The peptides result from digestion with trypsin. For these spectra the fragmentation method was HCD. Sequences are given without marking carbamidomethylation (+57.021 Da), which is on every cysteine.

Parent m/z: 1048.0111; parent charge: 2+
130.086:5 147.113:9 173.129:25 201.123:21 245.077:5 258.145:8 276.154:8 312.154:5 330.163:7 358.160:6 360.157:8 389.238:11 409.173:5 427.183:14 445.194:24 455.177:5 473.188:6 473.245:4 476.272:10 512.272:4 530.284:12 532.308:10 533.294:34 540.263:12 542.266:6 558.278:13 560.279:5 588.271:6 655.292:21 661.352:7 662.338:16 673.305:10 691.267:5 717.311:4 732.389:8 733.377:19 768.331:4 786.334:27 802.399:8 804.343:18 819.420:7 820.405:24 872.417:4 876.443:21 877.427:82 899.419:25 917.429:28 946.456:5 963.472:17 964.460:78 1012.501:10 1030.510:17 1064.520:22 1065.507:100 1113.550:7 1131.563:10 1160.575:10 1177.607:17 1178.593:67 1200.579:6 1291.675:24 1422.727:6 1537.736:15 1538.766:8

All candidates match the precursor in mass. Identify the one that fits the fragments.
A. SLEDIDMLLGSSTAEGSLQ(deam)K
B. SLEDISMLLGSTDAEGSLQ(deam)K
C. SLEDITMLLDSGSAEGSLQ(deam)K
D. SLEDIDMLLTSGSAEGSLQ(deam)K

The answer is D. Matched b and y ions: 20 for A, 12 for B, 16 for C and 24 for D.

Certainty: 0.99
Explained peaks: 130.086 [y1-NH3], 147.113 [y1], 173.129 [a2], 201.123 [b2], 245.077 [ED internal], 258.145 [y2-H2O], 276.154 [y2], 312.154 [b3-H2O], 330.163 [b3], 358.160 [LED internal], 360.157 [IDM internal], 389.238 [y3], 427.183 [b4-H2O], 445.194 [b4], 473.188 [EDID internal], 473.245 [IDML internal], 476.272 [y4], 530.284 [a5], 533.294 [y5], 540.263 [b5-H2O], 558.278 [b5], 655.292 [b6-H2O], 662.338 [y6], 673.305 [b6], 733.377 [y7], 786.334 [b7-H2O], 802.399 [y8-H2O], 804.343 [b7], 820.405 [y8], 877.427 [y9], 899.419 [b8-H2O], 917.429 [b8], 946.456 [y10-H2O], 964.460 [y10], 1012.501 [b9-H2O], 1030.510 [b9], 1065.507 [y11], 1113.550 [b10-H2O], 1131.563 [b10], 1160.575 [y12-H2O], 1178.593 [y12], 1200.579 [b11-H2O], 1291.675 [y13], 1422.727 [y14], 1537.736 [y15]